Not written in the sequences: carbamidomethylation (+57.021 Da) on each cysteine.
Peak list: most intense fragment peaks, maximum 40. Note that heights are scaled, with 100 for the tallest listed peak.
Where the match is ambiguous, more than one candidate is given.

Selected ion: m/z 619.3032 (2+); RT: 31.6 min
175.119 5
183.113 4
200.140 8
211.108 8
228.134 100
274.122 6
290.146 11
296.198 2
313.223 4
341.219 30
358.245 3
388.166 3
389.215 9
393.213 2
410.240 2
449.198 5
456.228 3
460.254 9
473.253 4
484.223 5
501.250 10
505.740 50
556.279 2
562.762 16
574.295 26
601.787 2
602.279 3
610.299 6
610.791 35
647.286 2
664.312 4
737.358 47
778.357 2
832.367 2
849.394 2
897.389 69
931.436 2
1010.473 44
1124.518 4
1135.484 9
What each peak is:
mz,ion
175.119,y1 +R
290.146,y2 +D
389.215,y3 +V
460.254,y4 +A
574.295,y5 +N
737.358,y6 +Y
897.389,y7 +C
449.198,y7++
1010.473,y8 +I
505.740,y8++
1124.518,y9 +N
562.762,y9++
228.134,b2 +LN
341.219,b3 +I
501.250,b4 +C
664.312,b5 +Y
778.357,b6 +N
849.394,b7 +A
556.279,y5-H2O
211.108,b2-NH3
484.223,b4-NH3
647.286,b5-NH3
832.367,b7-NH3
931.436,b8-NH3
200.140,a2
313.223,a3
473.253,a4
610.299,precursor-H2O++
610.791,precursor-NH3++
274.122,internal IC
388.166,internal NIC
Proposed sequence: LNICYNAVDR (99%)
Modifications: only the fixed ones
Formula: C52H84N16O17S
Theoretical neutral mass: 1236.5921 Da
Mass error: -0.2 ppm
Intensity explained: 95%
Bond coverage: 9 of 9
Observed mass: 1236.592 Da

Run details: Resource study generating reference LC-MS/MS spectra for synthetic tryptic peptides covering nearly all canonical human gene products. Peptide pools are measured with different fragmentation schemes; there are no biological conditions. Recorded for this sample: run type: standard. Fragmentation was carried out by HCD. Source: synthetic peptides.